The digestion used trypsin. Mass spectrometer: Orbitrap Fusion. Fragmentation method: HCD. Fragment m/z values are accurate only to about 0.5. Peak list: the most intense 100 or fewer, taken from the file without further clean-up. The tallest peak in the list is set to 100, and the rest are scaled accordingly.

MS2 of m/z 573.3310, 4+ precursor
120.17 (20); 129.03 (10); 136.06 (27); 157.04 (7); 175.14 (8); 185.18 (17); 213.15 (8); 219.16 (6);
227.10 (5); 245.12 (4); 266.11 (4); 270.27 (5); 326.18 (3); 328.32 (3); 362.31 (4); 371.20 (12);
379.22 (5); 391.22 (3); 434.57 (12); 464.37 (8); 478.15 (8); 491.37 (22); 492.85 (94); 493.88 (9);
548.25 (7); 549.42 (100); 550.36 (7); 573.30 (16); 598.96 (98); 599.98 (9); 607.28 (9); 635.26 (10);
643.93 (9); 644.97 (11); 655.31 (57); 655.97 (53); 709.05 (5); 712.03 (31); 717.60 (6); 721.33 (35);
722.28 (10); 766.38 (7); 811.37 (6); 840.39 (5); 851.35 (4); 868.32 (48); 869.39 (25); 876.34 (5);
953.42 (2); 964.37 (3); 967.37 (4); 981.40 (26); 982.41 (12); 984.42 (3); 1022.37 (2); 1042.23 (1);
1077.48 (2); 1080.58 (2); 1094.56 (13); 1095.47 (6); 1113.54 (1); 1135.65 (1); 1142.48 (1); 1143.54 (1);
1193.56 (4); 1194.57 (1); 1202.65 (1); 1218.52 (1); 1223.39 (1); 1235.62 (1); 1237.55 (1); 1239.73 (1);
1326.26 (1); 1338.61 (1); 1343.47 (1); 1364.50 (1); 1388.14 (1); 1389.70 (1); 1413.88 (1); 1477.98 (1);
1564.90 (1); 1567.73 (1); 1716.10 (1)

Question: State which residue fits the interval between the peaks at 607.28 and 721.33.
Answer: Peak-to-peak difference 114.05; matches asparagine (N), residue mass 114.04.

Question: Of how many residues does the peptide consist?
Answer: Its length is 20 residues.

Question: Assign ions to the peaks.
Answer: 120.17 = imm. F, 157.04 = y(1)-H2O, 175.14 = y(1), 266.11 = b(2), 371.20 = y(6)²⁺, 379.22 = b(3), 434.57 = b(7)²⁺, 464.37 = y(8)²⁺, 478.15 = b(4), 491.37 = b(8)²⁺, 492.85 = y(9)²⁺, 549.42 = y(10)²⁺, 598.96 = y(11)²⁺, 607.28 = b(5), 644.97 = b(11)-H2O²⁺, 655.31 = y(12)²⁺, 712.03 = y(13)²⁺, 721.33 = b(6), 722.28 = b(6)+i, 766.38 = b(14)-H2O²⁺, 811.37 = y(7)-NH3, 840.39 = a(7), 851.35 = b(7)-NH3, 868.32 = b(7), 869.39 = b(7)+i, 953.42 = a(8), 964.37 = b(8)-NH3, 967.37 = y(9)-NH3, 981.40 = b(8), 982.41 = b(8)+i, 984.42 = y(9), 1080.58 = y(10)-NH3, 1094.56 = b(9), 1095.47 = b(9)+i, 1193.56 = b(10), 1194.57 = b(10)+i

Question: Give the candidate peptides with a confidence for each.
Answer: HQIVENFLLVLGVSPEIARR (0.99)

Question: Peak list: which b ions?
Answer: b2, b3, b4, b5, b6, b7, b8, b9 and b10.

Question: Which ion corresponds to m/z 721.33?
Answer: m/z 721.33 corresponds to b(6), i.e. the first 6 residues (HQIVEN), charge 1+.

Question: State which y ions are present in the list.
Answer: y1, y6, y8, y9, y10, y11, y12 and y13.

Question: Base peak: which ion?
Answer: You are looking at y(10)²⁺ at m/z 549.42, which corresponds to the last 10 residues (LGVSPEIARR), charge 2+.